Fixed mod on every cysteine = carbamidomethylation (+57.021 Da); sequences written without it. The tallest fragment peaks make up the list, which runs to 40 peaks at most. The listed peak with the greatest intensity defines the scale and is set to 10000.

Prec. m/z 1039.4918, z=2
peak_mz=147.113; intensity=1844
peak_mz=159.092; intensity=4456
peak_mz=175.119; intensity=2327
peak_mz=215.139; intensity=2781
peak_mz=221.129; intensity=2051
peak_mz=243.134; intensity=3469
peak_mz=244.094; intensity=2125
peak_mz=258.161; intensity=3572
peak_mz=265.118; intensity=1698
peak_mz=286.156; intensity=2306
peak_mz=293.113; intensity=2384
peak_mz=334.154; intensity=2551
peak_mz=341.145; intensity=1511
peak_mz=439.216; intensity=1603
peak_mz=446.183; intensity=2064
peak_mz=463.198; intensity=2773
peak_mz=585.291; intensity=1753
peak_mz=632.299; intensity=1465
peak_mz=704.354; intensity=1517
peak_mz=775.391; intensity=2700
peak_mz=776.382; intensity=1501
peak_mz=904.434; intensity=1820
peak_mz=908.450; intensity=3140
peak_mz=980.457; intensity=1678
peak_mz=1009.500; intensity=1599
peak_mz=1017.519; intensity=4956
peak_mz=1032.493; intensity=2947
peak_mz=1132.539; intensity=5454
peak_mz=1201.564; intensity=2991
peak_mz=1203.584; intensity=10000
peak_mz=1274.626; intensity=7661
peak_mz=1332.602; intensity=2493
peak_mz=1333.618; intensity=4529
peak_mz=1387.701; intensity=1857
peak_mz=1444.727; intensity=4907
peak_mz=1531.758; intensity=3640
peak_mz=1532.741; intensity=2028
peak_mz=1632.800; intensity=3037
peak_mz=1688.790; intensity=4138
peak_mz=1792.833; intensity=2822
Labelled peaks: 1203.584: y11, 1274.626: y12, 1132.539: y10, 1017.519: y9, 1444.727: y14, 159.092: W immonium, 1531.758: y15, 258.161: a2, 243.134: internal LE, 1632.800: y16, 1792.833: y17, 215.139: internal LE-CO, 775.391: y7, 175.119: y1, 286.156: b2, 446.183: b3, 1387.701: y13, 904.434: y8, 585.291: y5-H2O, 704.354: y6
Candidates:
  WVCTSGLAADLEATDEIAR	99%
Modified residues: only the fixed ones; Monoisotopic mass: 2076.9786 Da; From protein: Urocanate hydratase (NEMVEDRAFT_v1g239590, A7RNH9); Location: 451-469; Species: Nematostella vectensis; Observed mass: 2076.969 Da

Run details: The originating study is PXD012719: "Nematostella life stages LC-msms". Organism(s): Nematostella vectensis. The digesting enzyme was trypsin. Mass spectrometer used: Q Exactive. Multiply charged fragments may be listed at their singly charged m/z, since the data were charge-deconvoluted.